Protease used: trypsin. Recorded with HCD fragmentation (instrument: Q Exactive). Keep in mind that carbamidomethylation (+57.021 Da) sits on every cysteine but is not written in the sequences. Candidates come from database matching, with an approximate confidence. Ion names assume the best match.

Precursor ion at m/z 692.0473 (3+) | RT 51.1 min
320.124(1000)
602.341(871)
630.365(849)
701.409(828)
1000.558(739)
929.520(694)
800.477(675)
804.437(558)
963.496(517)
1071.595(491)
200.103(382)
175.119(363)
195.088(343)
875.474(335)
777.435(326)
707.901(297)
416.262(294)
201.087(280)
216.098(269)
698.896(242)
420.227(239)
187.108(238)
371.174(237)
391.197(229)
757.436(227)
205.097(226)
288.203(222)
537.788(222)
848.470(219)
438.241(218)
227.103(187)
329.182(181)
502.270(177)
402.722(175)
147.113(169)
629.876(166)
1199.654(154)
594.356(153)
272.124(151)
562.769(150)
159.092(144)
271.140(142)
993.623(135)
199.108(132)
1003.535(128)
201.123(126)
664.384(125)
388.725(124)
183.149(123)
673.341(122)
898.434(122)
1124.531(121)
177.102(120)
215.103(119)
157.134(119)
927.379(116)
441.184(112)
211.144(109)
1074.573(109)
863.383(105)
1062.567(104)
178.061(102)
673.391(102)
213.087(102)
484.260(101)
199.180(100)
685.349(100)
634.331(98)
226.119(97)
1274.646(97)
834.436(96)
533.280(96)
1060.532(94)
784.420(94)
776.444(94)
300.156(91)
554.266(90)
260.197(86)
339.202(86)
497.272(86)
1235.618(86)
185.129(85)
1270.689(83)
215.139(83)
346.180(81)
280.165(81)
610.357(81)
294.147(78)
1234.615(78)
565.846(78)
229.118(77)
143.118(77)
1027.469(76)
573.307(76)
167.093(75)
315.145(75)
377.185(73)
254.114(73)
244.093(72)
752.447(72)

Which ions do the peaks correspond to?
* 157.134 = internal-IA-28
* 159.092 = W immonium
* 167.093 = a2
* 175.119 = y1
* 183.149 = internal-PL-28
* 185.129 = internal-IA
* 195.088 = b2
* 200.103 = internal-AQ
* 201.087 = internal-AE
* 201.123 = internal-EV-28
* 211.144 = internal-PL
* 229.118 = internal-EV
* 254.114 = internal-AAE-18
* 271.140 = internal-AQA
* 272.124 = internal-AAE
* 288.203 = y2
* 300.156 = internal-AEV
* 315.145 = internal-WQ
* 339.202 = internal-PLGA
* 346.180 = b8^2
* 402.722 = b9^2
* 416.262 = y3
* 438.241 = b10^2
* 497.272 = internal-PLGATG
* 502.270 = b11^2
* 533.280 = b6
* 537.788 = b12^2
* 573.307 = b13^2
* 602.341 = y4
* 634.331 = b7
* 673.341 = b8-18
* 701.409 = y5
* 776.444 = a9
* 800.477 = y6
* 804.437 = b9
* 875.474 = b10
* 929.520 = y7
* 1000.558 = y8
* 1003.535 = b11
* 1071.595 = y9
* 1074.573 = b12
* 1199.654 = y10
* 1270.689 = y11
* 1274.646 = b14

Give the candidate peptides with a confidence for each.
{"GHPLGATGIAQAAEVVWQLR": "99%"}
Probably mixed in: FGDVDAFPLCIK (2+, m/z 691.35): y1 147.113, b2 205.097, y2 260.197, b3 320.124, y3 420.227, y5 630.365, y6 777.435, y7 848.470, y8 963.496, y9 1062.567, y11 1234.615